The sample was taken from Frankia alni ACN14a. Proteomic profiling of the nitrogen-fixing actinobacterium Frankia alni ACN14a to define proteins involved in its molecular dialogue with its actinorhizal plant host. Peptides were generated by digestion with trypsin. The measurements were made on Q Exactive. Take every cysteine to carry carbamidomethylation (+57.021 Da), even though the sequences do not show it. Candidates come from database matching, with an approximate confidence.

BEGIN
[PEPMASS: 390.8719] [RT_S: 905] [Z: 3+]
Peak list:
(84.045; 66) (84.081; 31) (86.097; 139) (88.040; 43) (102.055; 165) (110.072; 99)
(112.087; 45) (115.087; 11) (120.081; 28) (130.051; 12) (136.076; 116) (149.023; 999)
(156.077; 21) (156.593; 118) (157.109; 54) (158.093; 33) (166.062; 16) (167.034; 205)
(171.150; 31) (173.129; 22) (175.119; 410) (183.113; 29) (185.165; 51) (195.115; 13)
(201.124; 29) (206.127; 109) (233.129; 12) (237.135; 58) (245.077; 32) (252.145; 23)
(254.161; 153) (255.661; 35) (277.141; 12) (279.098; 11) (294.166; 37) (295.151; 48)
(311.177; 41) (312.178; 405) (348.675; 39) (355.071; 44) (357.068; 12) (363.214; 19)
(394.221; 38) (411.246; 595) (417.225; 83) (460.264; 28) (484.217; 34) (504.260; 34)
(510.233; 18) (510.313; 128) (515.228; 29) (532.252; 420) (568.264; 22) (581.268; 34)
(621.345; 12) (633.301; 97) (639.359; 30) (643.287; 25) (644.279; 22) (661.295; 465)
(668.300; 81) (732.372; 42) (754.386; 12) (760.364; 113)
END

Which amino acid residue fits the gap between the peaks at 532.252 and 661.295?
Here the gap is 129.043, a match for glutamate (E) with its residue mass of 129.043.

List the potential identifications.
1) RPYDEVVHR, probability 99%

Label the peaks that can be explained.
175.119 -> y1 | 312.178 -> y2 | 156.593 -> y2^2 | 411.246 -> y3 | 206.127 -> y3^2 | 510.313 -> y4 | 255.661 -> y4^2 | 639.359 -> y5 | 754.386 -> y6 | 254.161 -> b2 | 417.225 -> b3 | 532.252 -> b4 | 661.295 -> b5 | 760.364 -> b6 | 157.109 -> y1-18 | 158.093 -> y1-17 | 294.166 -> y2-18 | 295.151 -> y2-17 | 394.221 -> y3-17 | 621.345 -> y5-18 | 311.177 -> y5-18^2 | 237.135 -> b2-17 | 515.228 -> b4-17 | 643.287 -> b5-18 | 504.260 -> a4 | 633.301 -> a5 | 732.372 -> a6 | 245.077 -> int(DE) | 279.098 -> int(YD) | 84.045 -> imm. E-18 | 88.040 -> imm. D | 102.055 -> imm. E | 110.072 -> imm. H | 112.087 -> imm. R-17 | 136.076 -> imm. Y

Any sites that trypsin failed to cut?
No site was missed.

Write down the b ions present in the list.
b2, b3, b4, b5 and b6.

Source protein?
NADH dehydrogenase/NAD(P)H nitroreductase (FRAAL2428, Q0RN18), residues 160 to 168.

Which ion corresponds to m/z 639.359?
m/z 639.359, ion y5, the last 5 residues (EVVHR), charge 1+.